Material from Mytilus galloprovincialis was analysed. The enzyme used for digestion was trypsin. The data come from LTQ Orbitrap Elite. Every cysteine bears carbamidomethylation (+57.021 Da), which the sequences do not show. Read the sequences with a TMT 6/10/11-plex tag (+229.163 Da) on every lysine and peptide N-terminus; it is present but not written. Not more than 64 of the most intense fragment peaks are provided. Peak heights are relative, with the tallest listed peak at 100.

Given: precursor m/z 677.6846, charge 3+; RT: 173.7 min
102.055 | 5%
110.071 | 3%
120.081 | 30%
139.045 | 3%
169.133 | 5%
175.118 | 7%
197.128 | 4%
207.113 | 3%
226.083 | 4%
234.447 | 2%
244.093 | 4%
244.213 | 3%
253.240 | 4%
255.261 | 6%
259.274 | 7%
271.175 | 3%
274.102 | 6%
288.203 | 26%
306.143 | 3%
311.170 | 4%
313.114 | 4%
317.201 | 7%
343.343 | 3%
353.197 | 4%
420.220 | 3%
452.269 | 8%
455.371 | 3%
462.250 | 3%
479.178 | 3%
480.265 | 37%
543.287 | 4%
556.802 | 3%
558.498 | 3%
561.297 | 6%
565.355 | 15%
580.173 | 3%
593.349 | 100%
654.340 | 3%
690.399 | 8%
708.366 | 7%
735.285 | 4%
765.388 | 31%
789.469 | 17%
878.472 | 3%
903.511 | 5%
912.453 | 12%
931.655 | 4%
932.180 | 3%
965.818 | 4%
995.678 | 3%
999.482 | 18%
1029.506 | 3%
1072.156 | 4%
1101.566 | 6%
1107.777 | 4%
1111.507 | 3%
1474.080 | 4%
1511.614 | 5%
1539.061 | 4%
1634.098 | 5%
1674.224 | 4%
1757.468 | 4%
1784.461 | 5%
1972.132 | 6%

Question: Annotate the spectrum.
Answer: 175.118 [y1]; 288.203 [y2]; 561.297 [y5]; 708.366 [y6]; 765.388 [y7]; 912.453 [y8]; 999.482 [y9]; 317.201 [b1]; 480.265 [b2]; 593.349 [b3]; 690.399 [b4]; 789.469 [b5]; 903.511 [b6]; 271.175 [y2-NH3]; 543.287 [y5-H2O]; 1111.507 [y10-NH3]; 462.250 [b2-H2O]; 1101.566 [b8-H2O]; 452.269 [a2]; 565.355 [a3]; 169.133 [internal PV-CO]; 197.128 [internal PV]; 226.083 [internal NE-H2O]; 244.093 [internal NE]; 274.102 [internal TGD]; 306.143 [internal GFT]; 311.170 [internal PVN]; 102.055 [immonium E]; 120.081 [immonium F]

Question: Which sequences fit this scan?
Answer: SYLPVNESFGFTGDLR
Match probability: 99%

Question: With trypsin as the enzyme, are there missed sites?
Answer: No, none.

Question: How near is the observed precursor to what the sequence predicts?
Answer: From the calculated m/z, 677.6843, an error of +0.4 ppm follows.

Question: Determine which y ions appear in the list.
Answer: y1, y2, y5, y6, y7, y8 and y9.

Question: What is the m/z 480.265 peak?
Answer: The ion b2 accounts for m/z 480.265: the first 2 residues (SY), charge 1+.